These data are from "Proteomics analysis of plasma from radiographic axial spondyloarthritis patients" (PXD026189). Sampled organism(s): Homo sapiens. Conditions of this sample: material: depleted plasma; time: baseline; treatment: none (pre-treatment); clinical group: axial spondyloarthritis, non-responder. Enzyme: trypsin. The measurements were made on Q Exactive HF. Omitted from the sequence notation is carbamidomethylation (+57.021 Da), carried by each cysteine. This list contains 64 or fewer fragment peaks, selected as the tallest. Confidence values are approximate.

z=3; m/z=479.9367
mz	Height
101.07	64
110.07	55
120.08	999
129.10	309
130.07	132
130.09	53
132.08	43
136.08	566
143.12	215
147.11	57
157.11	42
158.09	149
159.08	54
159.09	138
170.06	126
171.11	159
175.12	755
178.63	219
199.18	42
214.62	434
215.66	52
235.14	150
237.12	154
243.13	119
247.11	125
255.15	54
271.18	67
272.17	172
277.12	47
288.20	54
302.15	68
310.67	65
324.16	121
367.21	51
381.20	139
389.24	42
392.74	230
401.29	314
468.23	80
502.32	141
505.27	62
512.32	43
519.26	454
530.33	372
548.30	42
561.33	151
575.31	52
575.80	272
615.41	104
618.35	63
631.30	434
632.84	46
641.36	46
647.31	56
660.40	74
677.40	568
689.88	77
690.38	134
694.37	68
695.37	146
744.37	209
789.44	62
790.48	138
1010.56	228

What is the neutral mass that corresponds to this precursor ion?
(m/z − 1.00728) × 3 = 1436.788 Da.

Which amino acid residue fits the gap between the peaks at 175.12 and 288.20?
The peaks are 113.08 apart, matching leucine or isoleucine (L/I) with residue mass 113.08.

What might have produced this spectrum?
1. RRDGYLFQ(deam)LLR - 99%

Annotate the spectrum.
175.12 y1+ | 288.20 y2+ | 401.29 y3+ | 530.33 y4+ | 677.40 y5+ | 790.48 y6+ | 1010.56 y8+ | 641.36 y10++ | 157.11 b2++ | 214.62 b3++ | 243.13 b4++ | 381.20 b6++ | 519.26 b8++ | 575.80 b9++ | 158.09 y1-NH3+ | 271.18 y2-NH3+ | 512.32 y4-H2O+ | 632.84 y10-NH3++ | 468.23 b4-NH3+ | 631.30 b5-NH3+ | 744.37 b6-NH3+ | 277.12 internal FQ(deam) | 120.08 immonium F | 136.08 immonium Y

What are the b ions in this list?
b2, b3, b4, b6, b8 and b9.

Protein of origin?
Histidine-rich glycoprotein (HRG, P04196), residues 42 to 52.

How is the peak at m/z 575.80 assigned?
That's b9++ at m/z 575.80, in other words the first 9 residues (RRDGYLFQL), charge 2+.

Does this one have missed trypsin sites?
The number of missed sites is 2: after R1 and R2.